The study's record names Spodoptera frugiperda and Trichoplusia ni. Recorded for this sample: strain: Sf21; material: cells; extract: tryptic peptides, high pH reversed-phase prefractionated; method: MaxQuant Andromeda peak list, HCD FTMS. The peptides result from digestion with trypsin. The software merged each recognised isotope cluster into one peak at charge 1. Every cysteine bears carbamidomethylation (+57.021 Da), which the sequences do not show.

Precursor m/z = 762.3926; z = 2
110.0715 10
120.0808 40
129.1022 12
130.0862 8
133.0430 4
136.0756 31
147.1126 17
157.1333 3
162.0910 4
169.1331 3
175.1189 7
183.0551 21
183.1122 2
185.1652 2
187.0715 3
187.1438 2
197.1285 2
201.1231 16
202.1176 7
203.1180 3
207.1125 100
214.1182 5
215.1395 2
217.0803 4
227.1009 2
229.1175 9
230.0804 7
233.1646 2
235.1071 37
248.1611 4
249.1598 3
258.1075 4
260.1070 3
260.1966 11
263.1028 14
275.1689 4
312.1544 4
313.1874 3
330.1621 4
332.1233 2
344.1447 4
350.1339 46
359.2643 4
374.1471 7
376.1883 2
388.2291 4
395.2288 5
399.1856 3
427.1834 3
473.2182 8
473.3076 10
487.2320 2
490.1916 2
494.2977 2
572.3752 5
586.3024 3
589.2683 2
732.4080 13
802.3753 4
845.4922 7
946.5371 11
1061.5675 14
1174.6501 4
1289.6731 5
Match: SFDLDTLCVNVLK
Conf.: 99%
Chemical formula: C67H110N16O22S | Error: +0.3 ppm | Share of listed intensity explained: 73% | Cleavages seen: 11 of 12 | Precursor neutral mass: 1522.771 Da | Order not fixed by the main ion series: S1-F2
Peak annotations:
120.0808,immonium F
129.1022,y1-H2O
130.0862,y1-NH3
133.0430,immonium C(cam)
147.1126,y1
187.1438,TL-CO internal
197.1285,TL-H2O internal
201.1231,DL-CO internal
207.1125,a2
214.1182,VN internal
215.1395,TL internal
217.0803,DT internal
229.1175,DL internal
235.1071,b2
260.1070,CV internal
260.1966,y2
263.1028,FD internal
313.1874,VNV internal
332.1233,b3-H2O
344.1447,DLD internal
350.1339,b3
359.2643,y3
374.1471,CVN internal
376.1883,FDL internal
473.2182,CVNV internal
473.3076,y4
487.2320,LCVN internal
572.3752,y5
732.4080,y6
845.4922,y7
946.5371,y8
1061.5675,y9
1174.6501,y10
1289.6731,y11